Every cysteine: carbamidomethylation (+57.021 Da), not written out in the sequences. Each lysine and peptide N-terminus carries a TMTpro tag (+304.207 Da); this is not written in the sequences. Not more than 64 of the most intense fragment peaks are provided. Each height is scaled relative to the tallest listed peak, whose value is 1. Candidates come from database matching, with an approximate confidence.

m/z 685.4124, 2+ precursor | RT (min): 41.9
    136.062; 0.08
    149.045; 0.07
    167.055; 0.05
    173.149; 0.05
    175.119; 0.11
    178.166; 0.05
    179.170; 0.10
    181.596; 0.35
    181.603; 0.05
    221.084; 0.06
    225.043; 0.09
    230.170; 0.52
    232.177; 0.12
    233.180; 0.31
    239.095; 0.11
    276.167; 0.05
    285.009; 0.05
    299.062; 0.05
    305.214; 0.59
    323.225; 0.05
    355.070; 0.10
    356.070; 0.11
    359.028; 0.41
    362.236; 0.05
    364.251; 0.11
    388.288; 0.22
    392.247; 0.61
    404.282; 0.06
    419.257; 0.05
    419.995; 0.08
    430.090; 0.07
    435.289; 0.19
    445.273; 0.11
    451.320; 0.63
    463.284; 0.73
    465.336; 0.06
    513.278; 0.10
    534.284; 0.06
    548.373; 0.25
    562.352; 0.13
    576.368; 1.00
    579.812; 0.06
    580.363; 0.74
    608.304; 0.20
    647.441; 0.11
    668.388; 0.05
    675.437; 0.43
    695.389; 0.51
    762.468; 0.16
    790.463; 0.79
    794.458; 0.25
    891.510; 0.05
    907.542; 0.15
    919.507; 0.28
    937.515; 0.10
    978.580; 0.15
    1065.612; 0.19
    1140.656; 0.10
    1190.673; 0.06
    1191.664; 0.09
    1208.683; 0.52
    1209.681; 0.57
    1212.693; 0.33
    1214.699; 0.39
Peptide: SALVDEK (confidence 99%)
Elemental formula: C48[13C]14H106N10[15N]4O19; Mass error: -0.5 ppm; Intensity explained: 56%; From protein: Glutaredoxin-related protein 5, mitochondrial (Glrx5, Q80Y14); Neutral mass: 1368.810 Da; Stretches of unproven order: none
Labelled peaks: 451.320 (y1), 580.363 (y2), 695.389 (y3), 794.458 (y4), 907.542 (y5), 978.580 (y6), 392.247 (b1), 463.284 (b2), 576.368 (b3), 675.437 (b4), 790.463 (b5), 919.507 (b6), 562.352 (y2-H2O), 445.273 (b2-H2O), 364.251 (a1), 435.289 (a2), 548.373 (a3), 647.441 (a4), 762.468 (a5), 891.510 (a6), 305.214 (cleaved tag)

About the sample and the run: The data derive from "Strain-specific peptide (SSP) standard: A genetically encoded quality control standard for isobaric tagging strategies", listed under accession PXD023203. Source species: Mus musculus. Conditions of this sample: material: liver; mixed channels: liver from 8 mouse strains (129S1/SvImJ, A/J, C57BL/6J, CAST/EiJ, NOD/ShiLtJ, NZO/HlLtJ, PWK/PhJ, WSB/EiJ). Digestion was done with trypsin. Spectra were recorded on Orbitrap Eclipse using HCD fragmentation.